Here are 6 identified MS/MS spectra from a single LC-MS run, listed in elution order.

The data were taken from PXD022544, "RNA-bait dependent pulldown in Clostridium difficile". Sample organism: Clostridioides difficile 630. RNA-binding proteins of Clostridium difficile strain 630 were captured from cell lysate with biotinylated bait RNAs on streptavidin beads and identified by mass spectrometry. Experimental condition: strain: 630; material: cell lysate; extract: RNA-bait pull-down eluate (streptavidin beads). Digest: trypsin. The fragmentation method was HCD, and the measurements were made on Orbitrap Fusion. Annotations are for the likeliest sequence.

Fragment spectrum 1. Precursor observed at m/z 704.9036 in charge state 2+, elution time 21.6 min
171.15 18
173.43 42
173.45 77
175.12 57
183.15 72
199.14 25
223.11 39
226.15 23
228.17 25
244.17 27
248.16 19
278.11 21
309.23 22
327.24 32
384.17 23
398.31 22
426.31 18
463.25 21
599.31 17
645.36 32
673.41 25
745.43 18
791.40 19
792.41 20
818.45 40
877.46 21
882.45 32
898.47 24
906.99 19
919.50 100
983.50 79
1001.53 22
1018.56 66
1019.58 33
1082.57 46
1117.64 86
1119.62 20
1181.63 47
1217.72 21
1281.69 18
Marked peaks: 882.45: y7, 983.50: y8 +T, 1082.57: y9 +V, 1181.63: y10 +V, 228.17: b2 +KV, 327.24: b3 +V, 426.31: b4 +V, 818.45: y7-CH4SO, 919.50: y8-CH4SO, 1117.64: y10-CH4SO, 309.23: b3-H2O, 398.31: a4
Top candidate: KVVVTGVEM(ox)FRK
Probability: 0.90
Could also be: none
Molecular formula: C63H109N17O17S | Theoretical neutral mass: 1407.7908 Da | Explained intensity: 40% | Residues whose order the peaks leave open: K1-V2, G6-K12

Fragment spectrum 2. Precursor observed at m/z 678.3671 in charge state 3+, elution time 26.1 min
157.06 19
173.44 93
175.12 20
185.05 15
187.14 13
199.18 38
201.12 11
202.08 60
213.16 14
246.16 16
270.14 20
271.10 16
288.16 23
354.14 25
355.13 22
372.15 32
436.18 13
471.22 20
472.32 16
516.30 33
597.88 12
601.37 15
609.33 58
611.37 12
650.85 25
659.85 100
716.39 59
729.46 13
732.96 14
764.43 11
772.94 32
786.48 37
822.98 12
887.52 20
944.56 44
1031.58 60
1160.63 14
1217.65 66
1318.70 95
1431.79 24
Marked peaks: 175.12: y1 +R, 246.16: y2 +A, 472.32: y4 +LI, 601.37: y5 +E, 729.46: y6 +K, 786.48: y7 +G, 887.52: y8 +T, 944.56: y9 +G, 1031.58: y10 +S, 516.30: y10 2+, 1160.63: y11 +E, 1217.65: y12 +G, 609.33: y12 2+, 1318.70: y13 +T, 659.85: y13 2+, 1431.79: y14 +I, 716.39: y14 2+, 772.94: y15 2+ +L, 202.08: b2 +SN, 650.85: y13-H2O 2+, 764.43: y15-NH3 2+, 185.05: b2-NH3, 271.10: b3-H2O, 372.15: b4-H2O, 471.22: b5-H2O, 201.12: int(TV), 213.16: int(VL), 270.14: int(STV-H2O), 288.16: int(STV)
Top candidate: SNSTVLITGESGTGKELIAR
Probability: 0.99
Could also be: none
Molecular formula: C85H149N25O32 | Theoretical neutral mass: 2032.0800 Da | Explained intensity: 78% | Residues whose order the peaks leave open: S1-N2, S3-V5

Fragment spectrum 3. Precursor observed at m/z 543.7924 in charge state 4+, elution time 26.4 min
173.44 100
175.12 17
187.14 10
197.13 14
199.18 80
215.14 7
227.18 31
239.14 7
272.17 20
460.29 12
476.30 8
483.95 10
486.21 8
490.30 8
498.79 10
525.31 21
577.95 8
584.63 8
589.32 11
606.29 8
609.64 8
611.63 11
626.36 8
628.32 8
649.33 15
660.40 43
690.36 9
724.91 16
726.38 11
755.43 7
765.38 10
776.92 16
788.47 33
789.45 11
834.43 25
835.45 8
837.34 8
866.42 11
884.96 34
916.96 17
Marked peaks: 175.12: y1 +R, 460.29: y4 +LAT, 660.40: y6 +SL, 788.47: y7 +Q, 498.79: y9 2+ +AH, 866.42: y15 2+, 577.95: y15 3+, 916.96: y16 2+ +T, 611.63: y16 3+, 649.33: y17 3+ +L, 227.18: b2 +LL, 834.43: y15-CH4SO 2+, 884.96: y16-CH4SO 2+, 199.18: a2, 187.14: int(LT-CO), 197.13: int(LT-H2O), 215.14: int(LT)
Top candidate: LLLTDTTM(ox)RDAHQSLLATR
Probability: 0.90
Could also be: none
Molecular formula: C91H158N28O31S | Theoretical neutral mass: 2171.1369 Da | Explained intensity: 54% | Residues whose order the peaks leave open: D5-D10, A11-H12, S14-L15, L16-T18

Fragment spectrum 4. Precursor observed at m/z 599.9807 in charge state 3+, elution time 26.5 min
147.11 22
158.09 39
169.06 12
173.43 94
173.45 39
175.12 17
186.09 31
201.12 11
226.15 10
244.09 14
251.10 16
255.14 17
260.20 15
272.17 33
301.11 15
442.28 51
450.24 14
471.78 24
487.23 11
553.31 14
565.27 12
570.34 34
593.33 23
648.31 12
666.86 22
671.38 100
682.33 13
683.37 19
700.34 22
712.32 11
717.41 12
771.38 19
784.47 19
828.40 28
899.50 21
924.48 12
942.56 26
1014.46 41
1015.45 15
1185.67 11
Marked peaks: 175.12: y1 +R, 272.17: y2 +P, 442.28: y4 +GL, 570.34: y5 +Q, 671.38: y6 +T, 784.47: y7 +I, 899.50: y8 +D, 487.23: b4, 700.34: b7 +GGV, 771.38: b8 +A, 828.40: b9 +G, 1014.46: b11 +AD, 158.09: y1-NH3, 255.14: y2-NH3, 553.31: y5-NH3, 682.33: b7-H2O, 186.09: int(QG), 244.09: int(GAD)
Top candidate: TFHTGGVAGADITQGLPR
Probability: 0.99
Could also be: none
Molecular formula: C78H124N24O25 | Theoretical neutral mass: 1796.9169 Da | Explained intensity: 54% | Residues whose order the peaks leave open: T1-T4, G5-V7, G15-L16

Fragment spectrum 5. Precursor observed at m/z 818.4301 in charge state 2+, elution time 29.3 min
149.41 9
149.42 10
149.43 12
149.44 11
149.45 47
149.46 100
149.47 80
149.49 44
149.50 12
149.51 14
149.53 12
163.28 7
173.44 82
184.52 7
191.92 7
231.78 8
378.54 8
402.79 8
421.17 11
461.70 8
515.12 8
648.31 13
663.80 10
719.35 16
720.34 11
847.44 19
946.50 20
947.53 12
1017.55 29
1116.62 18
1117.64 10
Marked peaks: 648.31: y6, 719.35: y7 +A, 847.44: y8 +K, 946.50: y9 +V, 1017.55: y10 +A, 1116.62: y11 +V, 421.17: b4
Top candidate: GTFDVVAVKAPGFGDR
Probability: 0.90
Could also be: none
Molecular formula: C74H114N20O22 | Theoretical neutral mass: 1634.8417 Da | Explained intensity: 19% | Residues whose order the peaks leave open: G1-D4, P11-R16

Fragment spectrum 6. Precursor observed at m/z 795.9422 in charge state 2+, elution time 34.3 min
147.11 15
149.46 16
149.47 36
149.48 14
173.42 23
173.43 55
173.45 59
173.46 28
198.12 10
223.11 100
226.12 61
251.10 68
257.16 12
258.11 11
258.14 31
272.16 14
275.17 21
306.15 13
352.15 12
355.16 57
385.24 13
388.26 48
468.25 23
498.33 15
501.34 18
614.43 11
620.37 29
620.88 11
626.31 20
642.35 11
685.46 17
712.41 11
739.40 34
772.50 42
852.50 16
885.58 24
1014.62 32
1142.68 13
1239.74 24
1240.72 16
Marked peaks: 147.11: y1 +K, 275.17: y2 +Q, 388.26: y3 +L, 501.34: y4 +I, 614.43: y5 +I, 685.46: y6 +A, 772.50: y7 +S, 885.58: y8 +I, 1014.62: y9 +E, 1142.68: y10 +Q, 1239.74: y11 +P, 620.37: y11 2+, 251.10: b2 +SY, 352.15: b3 +T, 257.16: y2-H2O, 258.14: y2-NH3, 223.11: a2, 198.12: int(PQ-CO), 226.12: int(PQ), 258.11: int(QE), 272.16: int(ISA), 355.16: int(PQE), 385.24: int(ISAI), 468.25: int(PQEI), 626.31: int(PQEISA)
Top candidate: SYTPQEISAIILQK
Probability: 0.99
Could also be: none
Molecular formula: C72H119N17O23 | Theoretical neutral mass: 1589.8665 Da | Explained intensity: 67% | Residues whose order the peaks leave open: S1-Y2